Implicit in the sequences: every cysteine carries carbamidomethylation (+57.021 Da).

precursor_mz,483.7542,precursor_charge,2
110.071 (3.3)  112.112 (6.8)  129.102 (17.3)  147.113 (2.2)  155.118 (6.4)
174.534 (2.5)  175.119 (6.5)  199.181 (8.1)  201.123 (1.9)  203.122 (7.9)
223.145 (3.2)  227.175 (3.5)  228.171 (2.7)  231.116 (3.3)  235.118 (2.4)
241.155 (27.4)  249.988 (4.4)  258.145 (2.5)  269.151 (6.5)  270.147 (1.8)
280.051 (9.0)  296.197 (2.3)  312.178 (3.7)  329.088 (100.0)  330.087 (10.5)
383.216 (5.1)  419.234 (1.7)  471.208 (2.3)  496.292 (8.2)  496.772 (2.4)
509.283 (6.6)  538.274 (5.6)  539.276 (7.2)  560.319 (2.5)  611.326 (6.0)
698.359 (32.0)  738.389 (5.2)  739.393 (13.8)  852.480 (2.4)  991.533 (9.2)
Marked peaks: 175.12 y1, 312.18 y2, 383.22 y3, 611.33 y5, 698.36 y6, 269.15 b2, 471.21 b4, 241.16 a2, 110.07 imm H
Suggested sequence: (+26)-ELSDIAHR
Assignment confidence: about even
Measured neutral mass: 965.494 Da

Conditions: Species of origin: Mus musculus. Recorded for this sample: material: primary myoblasts; genotype: floxed control (Tnf flox); time: 2 days differentiation; extract: cytoplasmic protein fraction. Enzyme used for proteolysis: trypsin. Fragmentation: HCD; instrument: Orbitrap Exploris 480.